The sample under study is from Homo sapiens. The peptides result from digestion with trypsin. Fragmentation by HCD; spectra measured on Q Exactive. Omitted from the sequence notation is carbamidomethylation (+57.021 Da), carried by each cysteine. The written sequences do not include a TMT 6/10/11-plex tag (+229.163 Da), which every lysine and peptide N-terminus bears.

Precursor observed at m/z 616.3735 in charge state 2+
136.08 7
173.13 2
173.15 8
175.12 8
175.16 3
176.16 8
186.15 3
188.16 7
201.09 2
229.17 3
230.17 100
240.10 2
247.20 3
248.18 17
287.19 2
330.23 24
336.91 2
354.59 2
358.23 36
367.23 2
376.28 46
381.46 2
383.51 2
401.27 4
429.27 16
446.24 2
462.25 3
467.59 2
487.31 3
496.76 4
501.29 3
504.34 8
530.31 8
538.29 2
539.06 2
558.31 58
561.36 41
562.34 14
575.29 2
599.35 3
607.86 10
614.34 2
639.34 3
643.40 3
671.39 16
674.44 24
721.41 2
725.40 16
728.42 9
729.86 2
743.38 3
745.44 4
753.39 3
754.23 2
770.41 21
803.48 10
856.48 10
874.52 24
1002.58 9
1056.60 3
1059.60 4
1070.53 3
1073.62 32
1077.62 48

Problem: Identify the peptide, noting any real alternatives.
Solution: QAEIGQK
Posterior probability: 99%

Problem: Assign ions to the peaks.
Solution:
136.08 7 n/a
173.13 2 n/a
173.15 8 n/a
175.12 8 n/a
175.16 3 n/a
176.16 8 n/a
186.15 3 n/a
188.16 7 n/a
201.09 2 AE internal
229.17 3 n/a
230.17 100 cleaved tag
240.10 2 n/a
247.20 3 n/a
248.18 17 n/a
287.19 2 n/a
330.23 24 a1
336.91 2 n/a
354.59 2 n/a
358.23 36 b1
367.23 2 n/a
376.28 46 y1
381.46 2 n/a
383.51 2 n/a
401.27 4 a2
429.27 16 b2
446.24 2 n/a
462.25 3 n/a
467.59 2 n/a
487.31 3 y2-17
496.76 4 n/a
501.29 3 n/a
504.34 8 y2
530.31 8 a3
538.29 2 n/a
539.06 2 n/a
558.31 58 b3
561.36 41 y3
562.34 14 n/a
575.29 2 n/a
599.35 3 n/a
607.86 10 p-17^2
614.34 2 n/a
639.34 3 n/a
643.40 3 a4
671.39 16 b4
674.44 24 y4
721.41 2 n/a
725.40 16 n/a
728.42 9 b5
729.86 2 n/a
743.38 3 n/a
745.44 4 n/a
753.39 3 n/a
754.23 2 n/a
770.41 21 n/a
803.48 10 y5
856.48 10 b6
874.52 24 y6
1002.58 9 n/a
1056.60 3 n/a
1059.60 4 n/a
1070.53 3 n/a
1073.62 32 n/a
1077.62 48 n/a